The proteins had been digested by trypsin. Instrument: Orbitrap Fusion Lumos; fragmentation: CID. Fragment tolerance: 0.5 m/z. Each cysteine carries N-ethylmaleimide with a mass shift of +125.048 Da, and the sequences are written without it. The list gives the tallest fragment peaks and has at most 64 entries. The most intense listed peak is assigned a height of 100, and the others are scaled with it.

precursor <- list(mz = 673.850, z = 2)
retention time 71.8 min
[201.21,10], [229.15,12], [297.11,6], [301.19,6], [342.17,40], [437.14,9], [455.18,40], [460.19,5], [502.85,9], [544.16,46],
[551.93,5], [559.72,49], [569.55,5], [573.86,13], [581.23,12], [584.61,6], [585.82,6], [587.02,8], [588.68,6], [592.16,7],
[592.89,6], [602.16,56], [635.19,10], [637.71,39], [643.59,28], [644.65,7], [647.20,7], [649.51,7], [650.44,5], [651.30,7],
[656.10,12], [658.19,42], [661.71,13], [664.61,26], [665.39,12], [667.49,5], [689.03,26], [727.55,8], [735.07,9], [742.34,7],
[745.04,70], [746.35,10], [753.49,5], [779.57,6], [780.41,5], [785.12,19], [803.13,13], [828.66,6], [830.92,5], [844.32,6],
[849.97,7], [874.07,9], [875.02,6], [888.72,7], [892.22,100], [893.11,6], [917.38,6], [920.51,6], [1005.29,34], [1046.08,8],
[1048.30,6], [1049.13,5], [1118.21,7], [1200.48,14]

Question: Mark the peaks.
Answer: y5 (544.16), y6 (658.19), y7 (745.04), y8 (892.22), y9 (1005.29), y10 2+ (559.72), b2 (229.15), b3 (342.17), b4 (455.18), b5 (602.16), b6 (689.03), b7 (803.13), b11 (1200.48), b4-H2O (437.14), b7-H2O (785.12), a2 or y2-NH3 (201.21), prec-H2O 2+ (664.61), y8 13C (893.11)

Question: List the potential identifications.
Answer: DILLFSNPNDAK
P(correct): 0.99

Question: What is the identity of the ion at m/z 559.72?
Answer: m/z 559.72: y10 2+, the last 10 residues (LLFSNPNDAK), charge 2+.

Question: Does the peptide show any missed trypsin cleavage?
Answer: It has none.

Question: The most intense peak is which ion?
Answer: m/z 892.22 is identified as y8, representing the last 8 residues (FSNPNDAK), charge 1+.

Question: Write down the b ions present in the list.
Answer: b2, b3, b4, b5, b6, b7 and b11.